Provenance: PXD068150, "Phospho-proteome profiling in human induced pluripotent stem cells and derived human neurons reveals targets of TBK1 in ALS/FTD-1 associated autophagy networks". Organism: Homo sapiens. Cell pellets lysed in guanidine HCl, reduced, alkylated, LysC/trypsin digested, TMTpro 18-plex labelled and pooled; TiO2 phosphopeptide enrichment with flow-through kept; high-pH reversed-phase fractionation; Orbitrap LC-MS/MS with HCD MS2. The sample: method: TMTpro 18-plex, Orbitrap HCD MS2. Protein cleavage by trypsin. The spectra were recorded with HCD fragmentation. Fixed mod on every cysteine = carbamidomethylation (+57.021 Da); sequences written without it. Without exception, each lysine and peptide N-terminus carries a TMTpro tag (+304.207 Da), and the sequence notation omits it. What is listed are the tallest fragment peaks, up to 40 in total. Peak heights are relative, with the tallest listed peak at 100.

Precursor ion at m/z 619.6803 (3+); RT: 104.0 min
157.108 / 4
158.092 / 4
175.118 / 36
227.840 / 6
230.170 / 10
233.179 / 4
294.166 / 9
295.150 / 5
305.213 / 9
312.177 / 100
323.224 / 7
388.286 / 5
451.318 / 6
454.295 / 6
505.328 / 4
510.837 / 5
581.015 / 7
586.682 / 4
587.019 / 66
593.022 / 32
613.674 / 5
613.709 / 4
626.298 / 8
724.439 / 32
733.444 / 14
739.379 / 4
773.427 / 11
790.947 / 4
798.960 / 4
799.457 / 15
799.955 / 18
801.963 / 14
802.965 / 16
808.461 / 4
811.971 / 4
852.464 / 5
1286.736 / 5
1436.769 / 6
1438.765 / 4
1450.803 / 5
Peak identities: y_1 at 175.118, y_2 at 312.177, y_5 at 626.298, y_6 at 739.379, y_7 at 852.464, b_8²⁺ at 773.427, y_1-H2O at 157.108, y_1-NH3 at 158.092, y_2-H2O at 294.166, y_2-NH3 at 295.150, b_3-H3PO4²⁺ at 454.295, b_4-H3PO4²⁺ at 510.837, b_8-H3PO4²⁺ at 724.439, parent-H3PO4³⁺ at 587.019, parent-H2O³⁺ at 613.674, tag ion at 305.213
Proposed peptides:
1. TKS[Phospho]LIAQDHR - moderate, 70%
2. T[Phospho]KSLIAQDHR - very weak, 30%
Protein: Rho guanine nucleotide exchange factor 10 (ARHGEF10, O15013)